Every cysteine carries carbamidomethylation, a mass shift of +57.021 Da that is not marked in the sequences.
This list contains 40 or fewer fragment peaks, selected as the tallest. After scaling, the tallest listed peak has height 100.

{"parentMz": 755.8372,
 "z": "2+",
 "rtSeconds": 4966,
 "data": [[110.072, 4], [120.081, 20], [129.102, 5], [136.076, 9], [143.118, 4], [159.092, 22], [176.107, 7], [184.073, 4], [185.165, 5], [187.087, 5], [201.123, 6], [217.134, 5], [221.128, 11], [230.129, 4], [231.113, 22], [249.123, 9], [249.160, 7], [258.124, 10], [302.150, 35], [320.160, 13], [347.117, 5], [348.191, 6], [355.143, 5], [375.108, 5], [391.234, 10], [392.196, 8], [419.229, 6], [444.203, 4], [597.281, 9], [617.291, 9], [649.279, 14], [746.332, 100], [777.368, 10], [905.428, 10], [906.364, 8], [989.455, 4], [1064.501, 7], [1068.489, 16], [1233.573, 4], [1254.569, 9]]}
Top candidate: FTAVWCPPCK(gg)M
Confidence: very strong, 99%
Also possible: none in contention
Mass error: +2.1 ppm | Bond coverage: 7 of 10 | Organism: Phaffia rhodozyma | Measured neutral mass: 1509.660 Da | Order taken from the database: F1-T2, P8-C9, K10-M11
Peak labels: 392.20 = y2, 649.28 = y4, 746.33 = y5, 906.36 = y6, 249.12 = b2, 320.16 = b3, 419.23 = b4, 231.11 = b2-H2O, 302.15 = b3-H2O, 221.13 = a2, 391.23 = a4, 347.12 = internal WC, 355.14 = internal CPP, 597.28 = internal PPCK(gg), 120.08 = F immonium, 159.09 = W immonium

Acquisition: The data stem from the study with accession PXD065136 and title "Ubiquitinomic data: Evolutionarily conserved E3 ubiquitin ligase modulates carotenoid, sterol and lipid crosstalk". The origin of the sample is Phaffia rhodozyma. Sample conditions: strain: CBS 6938; genotype: wild type; material: cells; time: 12 h culture; extract: K-ε-GG ubiquitin remnant peptide enrichment. Enzyme used for proteolysis: trypsin. MS/MS on Q Exactive HF-X, fragmentation by HCD.